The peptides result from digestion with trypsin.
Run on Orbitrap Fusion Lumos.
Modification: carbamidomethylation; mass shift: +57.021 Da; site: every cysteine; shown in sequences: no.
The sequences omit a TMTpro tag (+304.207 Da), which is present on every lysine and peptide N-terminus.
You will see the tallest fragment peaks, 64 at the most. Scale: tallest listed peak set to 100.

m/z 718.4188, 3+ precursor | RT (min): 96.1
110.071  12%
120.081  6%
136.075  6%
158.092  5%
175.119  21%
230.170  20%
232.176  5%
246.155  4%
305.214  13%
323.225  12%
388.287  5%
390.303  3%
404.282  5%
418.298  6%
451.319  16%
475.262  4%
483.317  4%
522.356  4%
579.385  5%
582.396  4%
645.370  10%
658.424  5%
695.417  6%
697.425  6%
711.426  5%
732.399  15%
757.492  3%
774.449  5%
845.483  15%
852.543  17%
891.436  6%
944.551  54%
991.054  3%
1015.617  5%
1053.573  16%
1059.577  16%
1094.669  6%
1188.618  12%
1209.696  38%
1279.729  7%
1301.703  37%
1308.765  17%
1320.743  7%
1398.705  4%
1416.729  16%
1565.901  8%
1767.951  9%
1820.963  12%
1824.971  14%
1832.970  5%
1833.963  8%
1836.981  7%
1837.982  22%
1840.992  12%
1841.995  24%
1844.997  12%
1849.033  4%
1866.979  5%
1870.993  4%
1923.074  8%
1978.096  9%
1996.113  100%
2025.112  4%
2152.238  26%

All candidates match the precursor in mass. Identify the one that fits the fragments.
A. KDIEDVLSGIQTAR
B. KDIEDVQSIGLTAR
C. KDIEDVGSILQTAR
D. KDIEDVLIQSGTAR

A.

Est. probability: 99%
Assignments: 944.551: y9, 1209.696: b5, 1301.703: y12, 175.119: y1, 852.543: b2, 1308.765: b6, 1059.577: y10, 1416.729: y13, 732.399: y7, 845.483: y8, 305.214: whole tag, 1188.618: y11, 645.370: y6, 1565.901: b9, 1094.669: b4, 774.449: b9-H2O++, 711.426: b7++, 158.092: y1-NH3, 246.155: y2, 475.262: y4, 483.317: b3++